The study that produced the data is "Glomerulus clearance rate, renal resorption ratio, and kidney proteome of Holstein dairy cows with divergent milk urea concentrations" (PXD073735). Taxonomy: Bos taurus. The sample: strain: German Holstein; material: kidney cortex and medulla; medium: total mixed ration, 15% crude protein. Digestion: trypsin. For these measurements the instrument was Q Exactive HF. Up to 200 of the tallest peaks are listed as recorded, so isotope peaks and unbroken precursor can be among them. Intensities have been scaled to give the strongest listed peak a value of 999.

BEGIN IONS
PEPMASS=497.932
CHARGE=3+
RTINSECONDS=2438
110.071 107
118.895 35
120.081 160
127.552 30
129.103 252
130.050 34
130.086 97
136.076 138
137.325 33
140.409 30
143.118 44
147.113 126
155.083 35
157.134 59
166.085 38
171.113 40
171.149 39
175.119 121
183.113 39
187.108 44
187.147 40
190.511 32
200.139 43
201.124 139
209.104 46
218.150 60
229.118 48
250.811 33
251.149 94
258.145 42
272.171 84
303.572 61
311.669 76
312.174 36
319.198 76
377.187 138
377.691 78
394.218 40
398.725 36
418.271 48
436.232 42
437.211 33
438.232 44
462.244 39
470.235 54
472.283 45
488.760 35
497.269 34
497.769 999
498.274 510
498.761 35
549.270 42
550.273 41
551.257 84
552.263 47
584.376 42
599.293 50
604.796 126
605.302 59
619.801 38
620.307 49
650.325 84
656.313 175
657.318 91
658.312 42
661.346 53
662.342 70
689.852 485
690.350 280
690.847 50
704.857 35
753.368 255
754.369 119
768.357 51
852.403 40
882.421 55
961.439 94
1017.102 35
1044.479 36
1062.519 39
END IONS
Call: IGIFRQDEDVTAK
How sure: 99%
PTMs: none
Molecular formula: C65H106N18O22
Theoretical neutral mass: 1490.7729 Da
Residues whose order the peaks leave open: F4-D7, E8-D9
Annotated peaks: 120.081 imm(F), 129.103 y1-H2O, 130.086 y1-NH3, 143.118 a2, 147.113 y1, 171.113 b2, 200.139 y2-H2O, 201.124 y2-NH3, 218.150 y2, 258.145 y5-H2O++, 319.198 y3, 418.271 y4, 604.796 y10++, 605.302 y10++ M+1, 661.346 y11++, 662.342 y6, 689.852 y12++, 690.350 y12++ M+1, 690.847 y12++ M+2
Probably mixed in: DLAHNVSPGYNFR, 3+, precursor 497.24. Ions: 175.119 y1, 229.118 b2, 436.232 y3, 437.211 b4, 551.257 b5, 599.293 y4, 650.325 b6, 656.313 y5, 753.368 y6